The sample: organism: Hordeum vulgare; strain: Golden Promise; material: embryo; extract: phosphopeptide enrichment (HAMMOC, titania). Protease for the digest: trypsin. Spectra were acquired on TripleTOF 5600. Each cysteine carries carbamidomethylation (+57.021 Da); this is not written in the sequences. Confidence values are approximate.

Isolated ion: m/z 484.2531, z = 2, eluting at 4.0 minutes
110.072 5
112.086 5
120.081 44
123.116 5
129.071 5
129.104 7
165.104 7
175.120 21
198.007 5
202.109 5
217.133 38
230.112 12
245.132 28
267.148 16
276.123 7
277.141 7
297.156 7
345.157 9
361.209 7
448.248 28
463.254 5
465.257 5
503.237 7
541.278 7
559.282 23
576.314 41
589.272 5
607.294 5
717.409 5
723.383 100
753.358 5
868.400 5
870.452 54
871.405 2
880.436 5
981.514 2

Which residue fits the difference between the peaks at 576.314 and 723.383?
A difference of 147.069 is observed; it matches phenylalanine (F), residue mass 147.068.

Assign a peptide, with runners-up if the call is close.
PFFQSVSR
Probability correct: 0.99

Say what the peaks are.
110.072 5 ?
112.086 5 imm R-17
120.081 44 imm F
123.116 5 ?
129.071 5 ?
129.104 7 ?
165.104 7 ?
175.120 21 y1
198.007 5 ?
202.109 5 ?
217.133 38 a2
230.112 12 ?
245.132 28 b2
267.148 16 ?
276.123 7 ?
277.141 7 ?
297.156 7 ?
345.157 9 ?
361.209 7 ?
448.248 28 y4
463.254 5 ?
465.257 5 ?
503.237 7 b4-17
541.278 7 ?
559.282 23 y5-17
576.314 41 y5
589.272 5 b5-18
607.294 5 b5
717.409 5 ?
723.383 100 y6
753.358 5 ?
868.400 5 ?
870.452 54 y7
871.405 2 ?
880.436 5 ?
981.514 2 ?

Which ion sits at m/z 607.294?
m/z 607.294 corresponds to b5, i.e. the first 5 residues (PFFQS), charge 1+.

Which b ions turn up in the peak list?
b2 and b5.

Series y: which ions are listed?
y1, y4, y5, y6 and y7.

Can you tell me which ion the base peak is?
The signal at m/z 723.383 is annotated y6: the last 6 residues (FQSVSR), charge 1+.